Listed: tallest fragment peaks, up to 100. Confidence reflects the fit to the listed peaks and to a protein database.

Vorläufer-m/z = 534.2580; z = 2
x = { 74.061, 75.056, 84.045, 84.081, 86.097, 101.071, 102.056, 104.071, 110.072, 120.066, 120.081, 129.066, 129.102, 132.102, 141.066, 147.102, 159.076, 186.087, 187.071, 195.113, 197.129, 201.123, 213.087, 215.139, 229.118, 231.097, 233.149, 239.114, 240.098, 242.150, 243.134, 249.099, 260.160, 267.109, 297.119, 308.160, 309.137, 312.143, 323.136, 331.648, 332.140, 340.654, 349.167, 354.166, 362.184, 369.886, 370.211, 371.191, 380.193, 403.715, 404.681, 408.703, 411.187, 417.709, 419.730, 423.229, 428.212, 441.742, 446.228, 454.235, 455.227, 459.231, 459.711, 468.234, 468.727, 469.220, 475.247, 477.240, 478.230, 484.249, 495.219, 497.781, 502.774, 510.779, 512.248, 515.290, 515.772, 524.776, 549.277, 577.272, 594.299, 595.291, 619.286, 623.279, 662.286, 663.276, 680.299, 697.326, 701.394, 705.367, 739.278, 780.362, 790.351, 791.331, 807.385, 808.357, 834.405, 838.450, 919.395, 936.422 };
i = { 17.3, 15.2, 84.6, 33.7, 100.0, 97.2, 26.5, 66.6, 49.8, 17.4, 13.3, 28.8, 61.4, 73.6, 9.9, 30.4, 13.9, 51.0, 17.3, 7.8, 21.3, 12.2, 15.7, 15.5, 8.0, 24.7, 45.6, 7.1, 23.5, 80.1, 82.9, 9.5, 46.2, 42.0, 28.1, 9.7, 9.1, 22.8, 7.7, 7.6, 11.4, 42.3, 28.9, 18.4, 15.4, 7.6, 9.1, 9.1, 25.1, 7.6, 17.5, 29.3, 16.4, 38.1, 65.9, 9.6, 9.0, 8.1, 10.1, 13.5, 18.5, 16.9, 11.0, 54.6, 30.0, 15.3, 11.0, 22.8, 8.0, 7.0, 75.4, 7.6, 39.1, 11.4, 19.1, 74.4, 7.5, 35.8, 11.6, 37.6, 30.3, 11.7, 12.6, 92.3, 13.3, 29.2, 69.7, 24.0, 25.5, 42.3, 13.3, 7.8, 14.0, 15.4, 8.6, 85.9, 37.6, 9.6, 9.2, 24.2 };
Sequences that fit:
1) HELDQGQQL	0.99
Modifications: none
Calculated mass: 1066.5043 Da
Error: -2.7 ppm
Cleavages seen: 7 of 8
Residues the ladder does not order: H1-E2
Peak assignments: imm E-H2O = 84.045 | imm L/I = 86.097 | imm Q = 101.071 | imm E = 102.056 | imm H = 110.072 | y1 = 132.102 | a2 = 239.114 | y2-H2O = 242.150 | y2-NH3 = 243.134 | b2-H2O = 249.099 | y2 = 260.160 | b2 = 267.109 | b5 2+ = 312.143 | b6-H2O 2+ = 331.648 | b6-NH3 2+ = 332.140 | b6 2+ = 340.654 | b3-H2O = 362.184 | y3-H2O = 370.211 | y3-NH3 = 371.191 | b3 = 380.193 | b7 2+ = 404.681 | y4-NH3 = 428.212 | b8-H2O 2+ = 459.711 | b4 = 495.219 | b5 = 623.279 | b6-H2O = 662.286 | b6-NH3 = 663.276 | b6 = 680.299 | a7 = 780.362 | b7-H2O = 790.351 | b7-NH3 = 791.331 | b7 = 808.357 | b8-NH3 = 919.395 | b8 = 936.422

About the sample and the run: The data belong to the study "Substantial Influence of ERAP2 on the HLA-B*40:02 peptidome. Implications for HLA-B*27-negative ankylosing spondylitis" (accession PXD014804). Species of origin: Homo sapiens. The sample: strain: HMy2.C1R transfected with HLA-B*40:02; material: B lymphoblastoid cells; extract: HLA class I-bound peptides (W6/32 immunoaffinity, acid elution). The spectra come from peptides that were not subjected to protease digestion. Instrument: Q Exactive, HCD.